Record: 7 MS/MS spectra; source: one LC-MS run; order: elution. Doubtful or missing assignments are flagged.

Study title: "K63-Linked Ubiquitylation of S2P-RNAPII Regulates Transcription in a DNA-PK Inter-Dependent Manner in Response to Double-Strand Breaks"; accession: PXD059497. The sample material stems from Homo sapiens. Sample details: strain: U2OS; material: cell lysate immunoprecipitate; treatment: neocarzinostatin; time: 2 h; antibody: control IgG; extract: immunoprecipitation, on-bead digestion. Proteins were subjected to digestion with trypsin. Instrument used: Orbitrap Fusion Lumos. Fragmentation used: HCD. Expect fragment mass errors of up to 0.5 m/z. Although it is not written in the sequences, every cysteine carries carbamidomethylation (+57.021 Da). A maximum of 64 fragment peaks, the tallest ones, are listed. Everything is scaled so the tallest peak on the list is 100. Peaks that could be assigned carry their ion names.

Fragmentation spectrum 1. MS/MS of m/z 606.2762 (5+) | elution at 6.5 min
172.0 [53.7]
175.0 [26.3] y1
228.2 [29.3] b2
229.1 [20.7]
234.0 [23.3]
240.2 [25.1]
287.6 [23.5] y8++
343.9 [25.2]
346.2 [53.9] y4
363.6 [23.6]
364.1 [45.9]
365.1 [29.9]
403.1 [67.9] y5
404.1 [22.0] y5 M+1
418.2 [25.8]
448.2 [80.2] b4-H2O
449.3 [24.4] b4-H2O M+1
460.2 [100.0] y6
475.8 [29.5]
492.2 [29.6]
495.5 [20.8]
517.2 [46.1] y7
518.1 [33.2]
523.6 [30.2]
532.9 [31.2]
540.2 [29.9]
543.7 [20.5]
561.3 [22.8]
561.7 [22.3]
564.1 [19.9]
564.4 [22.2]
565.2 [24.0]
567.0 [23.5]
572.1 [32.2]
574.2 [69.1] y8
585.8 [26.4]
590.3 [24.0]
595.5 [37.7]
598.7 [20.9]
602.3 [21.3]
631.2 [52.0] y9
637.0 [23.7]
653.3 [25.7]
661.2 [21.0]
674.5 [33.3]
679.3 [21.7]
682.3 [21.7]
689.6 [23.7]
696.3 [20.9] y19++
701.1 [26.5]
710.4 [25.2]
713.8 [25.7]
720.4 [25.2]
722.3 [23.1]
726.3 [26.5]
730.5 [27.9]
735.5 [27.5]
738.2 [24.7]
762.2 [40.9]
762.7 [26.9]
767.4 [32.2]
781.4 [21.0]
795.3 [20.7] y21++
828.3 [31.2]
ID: RAHTPTPGIYMGRPTHS(+79.97)GGGGGGGGGGGGGGGGR 0.35; alternatively RAHT(+79.97)PTPGIYMGRPTHSGGGGGGGGGGGGGGGGR 0.30; alternatively RAHTPT(+79.97)PGIYMGRPTHSGGGGGGGGGGGGGGGGR 0.10; alternatively another sequence or form 0.25

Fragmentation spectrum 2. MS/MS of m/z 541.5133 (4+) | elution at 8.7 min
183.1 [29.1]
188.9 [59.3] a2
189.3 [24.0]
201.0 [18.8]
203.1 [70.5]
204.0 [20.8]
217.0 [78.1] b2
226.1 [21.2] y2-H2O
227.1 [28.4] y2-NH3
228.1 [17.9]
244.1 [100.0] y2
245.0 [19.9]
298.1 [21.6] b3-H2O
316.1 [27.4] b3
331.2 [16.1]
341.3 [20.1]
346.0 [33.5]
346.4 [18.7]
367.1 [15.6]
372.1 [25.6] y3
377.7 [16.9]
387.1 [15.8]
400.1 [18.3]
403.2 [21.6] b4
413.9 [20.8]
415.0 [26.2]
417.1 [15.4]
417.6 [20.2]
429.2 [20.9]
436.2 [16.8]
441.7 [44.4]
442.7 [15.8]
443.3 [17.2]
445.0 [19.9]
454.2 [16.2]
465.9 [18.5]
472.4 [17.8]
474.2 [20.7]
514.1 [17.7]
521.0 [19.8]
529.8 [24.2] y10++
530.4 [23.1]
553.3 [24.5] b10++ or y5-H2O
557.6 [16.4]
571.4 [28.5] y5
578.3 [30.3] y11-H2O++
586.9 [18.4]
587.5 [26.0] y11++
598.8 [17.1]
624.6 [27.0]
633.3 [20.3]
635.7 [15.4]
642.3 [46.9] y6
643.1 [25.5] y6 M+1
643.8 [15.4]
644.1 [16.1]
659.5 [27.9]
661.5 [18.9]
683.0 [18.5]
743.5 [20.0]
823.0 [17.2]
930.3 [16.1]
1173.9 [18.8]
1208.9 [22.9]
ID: SEVSEEVTEN(+0.98)GTEEAAKKPK 0.85; alternatively another sequence or form 0.15
Theoretical neutral mass: 2162.0227 Da
Bonds covered: 9 of 19
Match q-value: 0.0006

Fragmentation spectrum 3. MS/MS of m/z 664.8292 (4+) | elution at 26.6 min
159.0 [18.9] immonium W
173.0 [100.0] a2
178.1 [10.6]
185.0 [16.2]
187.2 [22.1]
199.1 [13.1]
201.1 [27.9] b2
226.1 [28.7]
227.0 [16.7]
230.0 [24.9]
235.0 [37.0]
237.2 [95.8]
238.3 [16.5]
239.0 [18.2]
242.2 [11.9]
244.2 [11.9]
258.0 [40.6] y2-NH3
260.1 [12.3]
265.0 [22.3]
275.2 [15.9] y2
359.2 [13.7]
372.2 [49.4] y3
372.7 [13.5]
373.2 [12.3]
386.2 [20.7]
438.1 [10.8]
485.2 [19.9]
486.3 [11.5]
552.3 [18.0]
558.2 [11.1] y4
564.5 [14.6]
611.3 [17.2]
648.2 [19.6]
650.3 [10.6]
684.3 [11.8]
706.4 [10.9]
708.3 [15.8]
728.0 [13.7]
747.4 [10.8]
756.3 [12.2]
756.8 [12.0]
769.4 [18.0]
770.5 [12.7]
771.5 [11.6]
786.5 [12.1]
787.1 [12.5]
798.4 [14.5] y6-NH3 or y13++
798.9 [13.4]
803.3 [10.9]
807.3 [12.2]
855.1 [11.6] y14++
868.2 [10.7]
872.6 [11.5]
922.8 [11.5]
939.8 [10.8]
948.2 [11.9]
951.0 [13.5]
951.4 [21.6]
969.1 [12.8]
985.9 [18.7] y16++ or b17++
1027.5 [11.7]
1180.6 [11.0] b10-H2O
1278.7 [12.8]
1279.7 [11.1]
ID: SLPCQVYVNHGENLKTEQWPQK as its M+1 isotope 0.85; alternatively another sequence or form 0.15
Theoretical neutral mass: 2654.2911 Da
Bonds covered: 5 of 21
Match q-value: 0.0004

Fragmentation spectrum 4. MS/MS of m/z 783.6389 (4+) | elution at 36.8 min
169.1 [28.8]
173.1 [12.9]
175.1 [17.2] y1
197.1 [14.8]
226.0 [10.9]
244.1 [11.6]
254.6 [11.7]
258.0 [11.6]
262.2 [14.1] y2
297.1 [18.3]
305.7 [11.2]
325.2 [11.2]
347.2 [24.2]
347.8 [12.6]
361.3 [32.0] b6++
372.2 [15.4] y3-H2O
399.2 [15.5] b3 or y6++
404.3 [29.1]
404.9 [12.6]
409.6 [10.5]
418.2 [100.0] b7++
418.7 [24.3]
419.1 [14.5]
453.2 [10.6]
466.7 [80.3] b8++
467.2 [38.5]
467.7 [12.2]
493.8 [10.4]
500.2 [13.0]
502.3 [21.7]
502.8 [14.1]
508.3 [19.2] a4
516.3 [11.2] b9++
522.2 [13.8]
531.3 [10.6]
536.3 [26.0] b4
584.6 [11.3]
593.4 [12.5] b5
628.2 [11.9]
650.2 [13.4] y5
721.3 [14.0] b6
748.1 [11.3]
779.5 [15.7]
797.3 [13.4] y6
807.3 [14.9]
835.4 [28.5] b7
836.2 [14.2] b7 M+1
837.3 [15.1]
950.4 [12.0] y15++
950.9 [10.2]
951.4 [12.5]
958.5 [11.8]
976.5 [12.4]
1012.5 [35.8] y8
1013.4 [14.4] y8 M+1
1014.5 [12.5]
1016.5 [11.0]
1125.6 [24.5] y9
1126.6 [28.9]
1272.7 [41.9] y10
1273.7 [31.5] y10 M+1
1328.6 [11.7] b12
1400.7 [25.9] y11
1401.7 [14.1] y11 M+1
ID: RELHGQNPVVTPCNKQFLSQFEMQSR as its M+1 isotope 0.99
Theoretical neutral mass: 3129.5237 Da
Bonds covered: 16 of 25
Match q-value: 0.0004

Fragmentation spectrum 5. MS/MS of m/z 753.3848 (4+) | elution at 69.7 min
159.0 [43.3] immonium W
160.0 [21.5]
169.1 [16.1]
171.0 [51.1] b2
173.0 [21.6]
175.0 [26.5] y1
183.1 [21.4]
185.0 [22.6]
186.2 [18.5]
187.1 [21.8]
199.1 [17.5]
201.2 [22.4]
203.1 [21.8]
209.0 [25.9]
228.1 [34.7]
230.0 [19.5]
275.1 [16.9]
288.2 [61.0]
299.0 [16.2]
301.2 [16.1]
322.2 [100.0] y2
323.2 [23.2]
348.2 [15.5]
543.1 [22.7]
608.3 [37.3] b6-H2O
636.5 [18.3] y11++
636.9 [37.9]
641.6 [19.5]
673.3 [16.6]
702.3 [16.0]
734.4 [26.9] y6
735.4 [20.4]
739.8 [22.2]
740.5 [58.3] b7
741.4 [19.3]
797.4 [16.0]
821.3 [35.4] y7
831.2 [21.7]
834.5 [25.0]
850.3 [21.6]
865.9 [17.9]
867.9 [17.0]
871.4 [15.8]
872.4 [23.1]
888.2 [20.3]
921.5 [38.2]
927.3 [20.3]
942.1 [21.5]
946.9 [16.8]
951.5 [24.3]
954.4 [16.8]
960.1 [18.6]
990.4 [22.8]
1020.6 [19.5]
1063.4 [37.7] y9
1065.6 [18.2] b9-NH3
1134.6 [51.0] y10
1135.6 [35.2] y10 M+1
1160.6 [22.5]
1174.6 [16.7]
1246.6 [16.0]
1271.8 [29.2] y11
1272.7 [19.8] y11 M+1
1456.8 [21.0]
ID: AVIDLNNRWFN(+0.98)GQPIHAELSPVTDFR 0.65; alternatively AVIDLNNRWFNGQ(+0.98)PIHAELSPVTDFR 0.20; alternatively another sequence or form 0.15

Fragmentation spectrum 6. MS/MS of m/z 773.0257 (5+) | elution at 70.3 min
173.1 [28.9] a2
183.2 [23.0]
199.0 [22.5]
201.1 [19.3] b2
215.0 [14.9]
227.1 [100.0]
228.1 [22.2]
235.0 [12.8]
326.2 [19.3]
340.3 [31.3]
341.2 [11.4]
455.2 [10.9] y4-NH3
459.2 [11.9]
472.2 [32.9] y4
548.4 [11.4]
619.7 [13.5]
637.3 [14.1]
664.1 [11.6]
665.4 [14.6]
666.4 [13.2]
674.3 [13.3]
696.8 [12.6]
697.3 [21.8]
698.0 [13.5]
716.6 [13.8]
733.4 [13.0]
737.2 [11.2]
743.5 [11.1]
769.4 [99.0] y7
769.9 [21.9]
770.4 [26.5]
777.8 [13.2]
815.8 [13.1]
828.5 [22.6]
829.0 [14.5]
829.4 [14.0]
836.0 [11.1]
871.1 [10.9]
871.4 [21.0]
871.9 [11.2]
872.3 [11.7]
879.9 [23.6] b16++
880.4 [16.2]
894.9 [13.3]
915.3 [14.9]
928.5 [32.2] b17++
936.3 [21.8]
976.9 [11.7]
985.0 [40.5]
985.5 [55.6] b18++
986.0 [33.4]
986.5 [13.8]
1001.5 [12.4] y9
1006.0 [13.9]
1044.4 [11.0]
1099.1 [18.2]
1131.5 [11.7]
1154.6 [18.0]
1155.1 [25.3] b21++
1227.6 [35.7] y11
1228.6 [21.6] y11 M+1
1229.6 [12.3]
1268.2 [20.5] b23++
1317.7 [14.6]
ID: SLYGERDIASKKPLLSPIPELPEVPEMTPSIPSIR as its M+1 isotope 0.90
Theoretical neutral mass: 3859.0805 Da
Bonds covered: 10 of 34
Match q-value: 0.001

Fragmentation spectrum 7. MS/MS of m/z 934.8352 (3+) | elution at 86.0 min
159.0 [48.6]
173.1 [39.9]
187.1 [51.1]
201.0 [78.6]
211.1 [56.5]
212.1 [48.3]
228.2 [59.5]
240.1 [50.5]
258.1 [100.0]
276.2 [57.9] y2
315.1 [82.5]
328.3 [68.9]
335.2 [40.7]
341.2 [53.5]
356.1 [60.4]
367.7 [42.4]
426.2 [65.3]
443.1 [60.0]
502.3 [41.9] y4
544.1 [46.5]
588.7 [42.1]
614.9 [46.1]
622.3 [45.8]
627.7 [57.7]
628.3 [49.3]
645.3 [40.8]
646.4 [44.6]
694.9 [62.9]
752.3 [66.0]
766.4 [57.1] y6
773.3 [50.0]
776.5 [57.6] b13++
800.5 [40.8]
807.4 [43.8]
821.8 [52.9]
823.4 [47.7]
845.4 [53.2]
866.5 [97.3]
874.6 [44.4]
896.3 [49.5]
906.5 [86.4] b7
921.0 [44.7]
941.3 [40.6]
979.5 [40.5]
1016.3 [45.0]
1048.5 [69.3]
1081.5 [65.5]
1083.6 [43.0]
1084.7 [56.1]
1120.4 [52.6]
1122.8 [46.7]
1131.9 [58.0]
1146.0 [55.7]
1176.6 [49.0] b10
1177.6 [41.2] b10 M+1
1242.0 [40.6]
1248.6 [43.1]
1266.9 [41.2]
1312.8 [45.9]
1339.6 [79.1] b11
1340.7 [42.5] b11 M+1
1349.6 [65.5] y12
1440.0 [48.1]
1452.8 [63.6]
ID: FIRINFDVNGYIVGANIETYLLEK as its M+1 isotope 0.90
Theoretical neutral mass: 2800.4800 Da
Bonds covered: 8 of 23
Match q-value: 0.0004